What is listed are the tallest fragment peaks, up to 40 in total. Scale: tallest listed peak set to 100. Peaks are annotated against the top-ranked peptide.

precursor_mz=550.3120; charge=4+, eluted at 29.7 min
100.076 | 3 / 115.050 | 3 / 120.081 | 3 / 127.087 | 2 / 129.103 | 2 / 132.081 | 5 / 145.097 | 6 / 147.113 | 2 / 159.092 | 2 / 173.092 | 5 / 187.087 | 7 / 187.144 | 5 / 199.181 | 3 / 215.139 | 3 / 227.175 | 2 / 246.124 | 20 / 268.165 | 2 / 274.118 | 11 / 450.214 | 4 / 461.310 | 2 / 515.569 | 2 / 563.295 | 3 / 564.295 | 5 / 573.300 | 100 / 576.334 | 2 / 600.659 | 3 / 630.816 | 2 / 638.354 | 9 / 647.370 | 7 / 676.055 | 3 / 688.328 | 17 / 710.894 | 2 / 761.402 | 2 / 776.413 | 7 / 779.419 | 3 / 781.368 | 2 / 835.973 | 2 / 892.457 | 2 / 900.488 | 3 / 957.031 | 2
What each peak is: 147.113 [y1 +K] | 461.310 [y4 +KSV] | 576.334 [y5 +D] | 647.370 [y6 +A] | 776.413 [y7 +E] | 710.894 [y13²⁺] | 779.419 [y14²⁺ +H] | 835.973 [y15²⁺ +L] | 900.488 [y16²⁺ +E] | 600.659 [y16³⁺] | 957.031 [y17²⁺ +L] | 638.354 [y17³⁺] | 676.055 [y18³⁺ +I] | 173.092 [b2 +AT] | 129.103 [y1-H2O] | 268.165 [b3-H2O] | 145.097 [a2] | 120.081 [imm F]
Top hit: ATILELHKAFANLEADKSVK 99%
Formula: C99H164N26O30 | Mass error: +3.7 ppm | Bond coverage: 11 of 19 | Neutral mass: 2197.219 Da | Residues whose order the peaks leave open: A1-T2, K8-L13, K17-V19

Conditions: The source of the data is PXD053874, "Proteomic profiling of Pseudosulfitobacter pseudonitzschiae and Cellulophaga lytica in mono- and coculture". The study covers Cellulophaga lytica and Pseudosulfitobacter pseudonitzschiae. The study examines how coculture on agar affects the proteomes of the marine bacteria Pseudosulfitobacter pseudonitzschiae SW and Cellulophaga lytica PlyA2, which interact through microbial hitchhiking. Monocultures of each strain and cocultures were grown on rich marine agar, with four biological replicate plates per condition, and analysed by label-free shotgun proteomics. Sample details: material: cells from agar colonies; medium: RMAR agar (1.2% agar). Proteolysis: trypsin. The measurements used Orbitrap Exploris 480 as the mass spectrometer and HCD for fragmentation.